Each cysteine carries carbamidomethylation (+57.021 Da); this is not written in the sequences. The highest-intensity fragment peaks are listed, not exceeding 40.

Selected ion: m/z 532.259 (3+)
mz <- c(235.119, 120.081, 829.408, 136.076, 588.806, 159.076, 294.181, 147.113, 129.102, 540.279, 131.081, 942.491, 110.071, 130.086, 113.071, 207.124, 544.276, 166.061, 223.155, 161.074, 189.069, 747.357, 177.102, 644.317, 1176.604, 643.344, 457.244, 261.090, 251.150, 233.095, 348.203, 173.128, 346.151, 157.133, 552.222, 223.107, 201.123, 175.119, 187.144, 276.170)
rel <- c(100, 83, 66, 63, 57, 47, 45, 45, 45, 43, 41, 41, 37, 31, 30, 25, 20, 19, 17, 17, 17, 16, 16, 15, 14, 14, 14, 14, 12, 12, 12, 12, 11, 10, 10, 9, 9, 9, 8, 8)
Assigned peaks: 147.113 y1 +K | 294.181 y2 +F | 457.244 y3 +Y | 544.276 y4 +S | 643.344 y5 +V | 829.408 y7 +GE | 942.491 y8 +I | 540.279 y9^2+ +H | 1176.604 y10 +P | 588.806 y10^2+ | 747.357 y13^2+ +GME | 159.076 b2 +TG | 129.102 y1-H2O | 130.086 y1-NH3 | 276.170 y2-H2O | 644.317 y11-H2O^2+ | 131.081 a2 | 161.074 internal GM-CO | 189.069 internal GM | 207.124 internal PH-CO | 223.155 internal HI-CO | 233.095 internal ME-CO | 235.119 internal PH | 251.150 internal HI | 261.090 internal ME | 348.203 internal PHI | 110.071 immonium H | 120.081 immonium F | 136.076 immonium Y
Proposed sequence: TGMEPHIGEVSYFK
Certainty: 99%
Modifications: none | Calculated monoisotopic mass: 1593.7497 Da | Backbone bonds with an ion: 11 of 13 | Order not fixed by the main ion series: M3-E4, G8-E9

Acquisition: Protein cleavage by trypsin. Instrument = Q Exactive; fragmentation = HCD.